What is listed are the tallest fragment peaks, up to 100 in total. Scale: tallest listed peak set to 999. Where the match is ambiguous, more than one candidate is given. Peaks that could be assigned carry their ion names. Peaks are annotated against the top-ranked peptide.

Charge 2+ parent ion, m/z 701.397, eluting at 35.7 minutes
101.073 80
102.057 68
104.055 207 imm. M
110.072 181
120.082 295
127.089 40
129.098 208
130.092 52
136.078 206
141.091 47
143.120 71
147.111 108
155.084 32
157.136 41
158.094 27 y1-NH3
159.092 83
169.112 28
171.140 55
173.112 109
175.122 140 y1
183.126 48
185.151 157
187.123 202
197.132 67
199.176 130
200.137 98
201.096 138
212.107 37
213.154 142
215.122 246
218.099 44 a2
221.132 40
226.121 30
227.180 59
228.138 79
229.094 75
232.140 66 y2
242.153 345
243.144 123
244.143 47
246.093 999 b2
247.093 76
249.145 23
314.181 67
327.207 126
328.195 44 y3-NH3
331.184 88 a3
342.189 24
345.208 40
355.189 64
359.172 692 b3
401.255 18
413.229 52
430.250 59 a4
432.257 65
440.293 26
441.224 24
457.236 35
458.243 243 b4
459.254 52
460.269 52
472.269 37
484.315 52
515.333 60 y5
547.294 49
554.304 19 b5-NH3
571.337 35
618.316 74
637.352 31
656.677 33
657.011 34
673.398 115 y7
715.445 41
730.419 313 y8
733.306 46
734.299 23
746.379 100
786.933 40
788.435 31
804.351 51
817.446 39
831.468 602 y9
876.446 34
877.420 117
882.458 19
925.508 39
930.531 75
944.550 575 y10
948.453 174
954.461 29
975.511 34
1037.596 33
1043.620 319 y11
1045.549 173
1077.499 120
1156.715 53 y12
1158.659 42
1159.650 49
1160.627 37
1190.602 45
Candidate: MNIVITGGTGLIGR, probability 99%
Modifications: none | Formula: C60H108N18O18S | Theoretical neutral mass: 1400.7810 Da | Explained intensity: 43% | Source protein: Epimerase family protein YfcH (yfcH, P77775) | Location: 1-14 | Species: Escherichia coli | Neutral mass: 1400.779 Da | Residues the ladder does not order: M1-N2, G8-T9, G10-I12

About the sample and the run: Origin (species): Escherichia coli. The study examines how protein aggregation, especially of energy-related proteins, drives ATP depletion and dormancy in Escherichia coli, and how aggregates mature from liquid-like condensates to solid aggregates during the transition from persister to viable-but-nonculturable state. Insoluble protein aggregates were isolated from cultures and analysed by proteomics; only one run is deposited. Cells lysed by homogenizer and sonication; aggregate pellet washed with Triton X-100/deoxycholate, solubilized in 8 M urea, reduced, alkylated, trypsin digested, C18 cleaned; nano-LC C18 reverse phase, Q Exactive HF positive mode DDA top 10. Proteolytic enzyme: trypsin. Analysis was carried out on Q Exactive HF.